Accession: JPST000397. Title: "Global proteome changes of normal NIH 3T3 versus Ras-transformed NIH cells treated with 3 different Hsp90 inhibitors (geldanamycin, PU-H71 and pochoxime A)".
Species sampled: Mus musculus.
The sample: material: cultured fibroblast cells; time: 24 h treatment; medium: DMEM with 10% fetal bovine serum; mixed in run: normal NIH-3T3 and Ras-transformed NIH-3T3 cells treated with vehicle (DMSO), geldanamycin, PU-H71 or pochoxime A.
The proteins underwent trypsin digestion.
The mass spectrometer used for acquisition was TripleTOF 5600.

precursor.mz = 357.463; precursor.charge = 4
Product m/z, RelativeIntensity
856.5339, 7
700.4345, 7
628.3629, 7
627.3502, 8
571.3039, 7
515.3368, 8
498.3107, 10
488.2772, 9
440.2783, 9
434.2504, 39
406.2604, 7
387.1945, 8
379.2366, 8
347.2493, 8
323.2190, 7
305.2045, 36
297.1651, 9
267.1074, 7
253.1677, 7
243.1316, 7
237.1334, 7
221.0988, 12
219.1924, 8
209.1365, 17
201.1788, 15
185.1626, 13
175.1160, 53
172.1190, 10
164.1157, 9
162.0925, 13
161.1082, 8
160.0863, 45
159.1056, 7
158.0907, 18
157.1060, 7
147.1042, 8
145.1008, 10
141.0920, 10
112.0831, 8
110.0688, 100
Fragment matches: 110.0688 [immonium H] | 157.1060 [y1-H2O] | 158.0907 [y1-NH3] | 175.1160 [y1] | 209.1365 [internal HV-CO] | 237.1334 [internal HV] | 243.1316 [internal IE] | 379.2366 [y6(2+)] | 406.2604 [a1] | 434.2504 [b1] | 498.3107 [y4-NH3] | 515.3368 [y4] | 571.3039 [b2] | 627.3502 [y5-NH3] | 856.5339 [y7]
Shortlist:
* [iTRAQ8plex]-EHVIEALRR (99%)
PTMs: an iTRAQ 8-plex tag on the N-terminus; Formula: C55[13C]7H107N20[15N]O17; Matched intensity: 51%; Bonds covered: 5 of 8; Precursor neutral mass: 1425.823 Da